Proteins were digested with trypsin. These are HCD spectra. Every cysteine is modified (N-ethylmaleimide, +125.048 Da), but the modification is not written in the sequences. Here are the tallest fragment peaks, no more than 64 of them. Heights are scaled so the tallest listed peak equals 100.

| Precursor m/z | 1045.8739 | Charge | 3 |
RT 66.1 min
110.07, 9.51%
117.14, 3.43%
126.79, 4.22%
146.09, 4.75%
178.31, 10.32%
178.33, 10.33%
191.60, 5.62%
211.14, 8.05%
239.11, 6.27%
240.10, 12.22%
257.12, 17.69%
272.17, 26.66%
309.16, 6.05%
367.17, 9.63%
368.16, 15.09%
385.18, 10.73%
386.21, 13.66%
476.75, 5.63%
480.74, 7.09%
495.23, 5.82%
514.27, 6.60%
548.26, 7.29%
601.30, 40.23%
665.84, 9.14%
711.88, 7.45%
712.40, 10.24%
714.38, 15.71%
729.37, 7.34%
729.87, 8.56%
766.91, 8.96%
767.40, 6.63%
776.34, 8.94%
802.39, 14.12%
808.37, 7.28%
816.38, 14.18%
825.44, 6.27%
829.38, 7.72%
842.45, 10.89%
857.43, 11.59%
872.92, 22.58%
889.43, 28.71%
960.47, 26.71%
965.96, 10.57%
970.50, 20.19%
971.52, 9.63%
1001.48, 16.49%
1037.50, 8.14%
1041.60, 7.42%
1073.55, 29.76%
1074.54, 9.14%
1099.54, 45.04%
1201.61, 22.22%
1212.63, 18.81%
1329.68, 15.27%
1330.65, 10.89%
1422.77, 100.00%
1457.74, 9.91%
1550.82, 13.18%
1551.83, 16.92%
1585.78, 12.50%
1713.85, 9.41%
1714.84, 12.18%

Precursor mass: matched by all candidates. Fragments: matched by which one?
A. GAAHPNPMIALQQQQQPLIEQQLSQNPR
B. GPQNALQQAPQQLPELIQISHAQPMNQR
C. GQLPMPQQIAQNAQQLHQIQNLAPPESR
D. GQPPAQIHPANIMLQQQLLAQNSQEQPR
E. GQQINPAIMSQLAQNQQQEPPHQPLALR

GAAHPNPMIALQQQQQPLIEQQLSQNPR, choice A.

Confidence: 99%
Peak annotations:
y2: 272.17
y3: 386.21
y4: 514.27
y5: 601.30
y6: 714.38
y7: 842.45
y8: 970.50
y9: 1099.54
y10: 1212.63
y12: 1422.77
y12²⁺: 711.88
y13: 1550.82
b6: 548.26
b8: 776.34
b9: 889.43
b10: 960.47
b10²⁺: 480.74
b11: 1073.55
b12: 1201.61
b13: 1329.68
b14: 1457.74
b14²⁺: 729.37
b15: 1585.78
b16: 1713.85
b16²⁺: 857.43
y8-H2O²⁺: 476.75
y13-H2O²⁺: 766.91
y13-NH3²⁺: 767.40
PL internal: 211.14
QQ internal: 257.12
QQQ internal: 385.18
imm. H: 110.07
b14²⁺ M+1: 729.87
y13 M+1: 1551.83
b16 M+1: 1714.84